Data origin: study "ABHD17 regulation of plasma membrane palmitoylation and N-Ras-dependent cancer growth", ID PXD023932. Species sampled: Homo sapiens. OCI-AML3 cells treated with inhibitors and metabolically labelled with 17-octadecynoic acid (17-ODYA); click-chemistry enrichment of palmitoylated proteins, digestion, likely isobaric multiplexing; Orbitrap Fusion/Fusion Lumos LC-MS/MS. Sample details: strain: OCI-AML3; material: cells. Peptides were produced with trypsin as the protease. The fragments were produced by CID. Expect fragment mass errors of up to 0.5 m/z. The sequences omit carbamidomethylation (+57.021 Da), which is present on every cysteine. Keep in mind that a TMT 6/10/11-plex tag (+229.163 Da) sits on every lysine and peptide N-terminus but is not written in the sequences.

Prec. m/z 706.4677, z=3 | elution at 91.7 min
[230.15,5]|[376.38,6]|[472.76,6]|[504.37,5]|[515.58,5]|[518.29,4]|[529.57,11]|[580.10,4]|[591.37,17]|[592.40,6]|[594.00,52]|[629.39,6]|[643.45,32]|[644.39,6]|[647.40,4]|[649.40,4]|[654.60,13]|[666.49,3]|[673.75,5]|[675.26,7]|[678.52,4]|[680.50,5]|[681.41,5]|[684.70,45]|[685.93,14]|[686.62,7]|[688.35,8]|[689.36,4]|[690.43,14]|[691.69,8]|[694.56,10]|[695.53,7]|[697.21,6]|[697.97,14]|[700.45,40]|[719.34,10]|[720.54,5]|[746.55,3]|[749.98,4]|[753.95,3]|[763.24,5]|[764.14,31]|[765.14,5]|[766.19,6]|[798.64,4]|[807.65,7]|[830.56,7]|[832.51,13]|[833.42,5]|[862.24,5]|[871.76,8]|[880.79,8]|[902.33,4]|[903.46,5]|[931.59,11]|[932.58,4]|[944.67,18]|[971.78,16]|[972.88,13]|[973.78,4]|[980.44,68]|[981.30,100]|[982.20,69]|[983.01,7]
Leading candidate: KKLEVLQSQK - confident
Formula: C85[13C]16H177N19[15N]4O24
Theoretical neutral mass: 2116.3755 Da
Error: +2.7 ppm
Cleavages seen: 8 of 9
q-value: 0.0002
From protein: Tyrosine-protein phosphatase non-receptor type 6 (PTPN6, P29350)
Location: 521-530
Measured neutral mass: 2116.381 Da
Order not shown by the fragments: K1-K2
Identified fragments: 376.38: y1 | 504.37: y2 | 591.37: y3 | 719.34: y4 | 832.51: y5 | 931.59: y6 | 944.67: b2 | 529.57: b3++ | 594.00: b4++ | 643.45: b5++ | 764.14: b7++ | 807.65: b8++ | 871.76: b9++ | 592.40: y3 isotope | 833.42: y5 isotope | 932.58: y6 isotope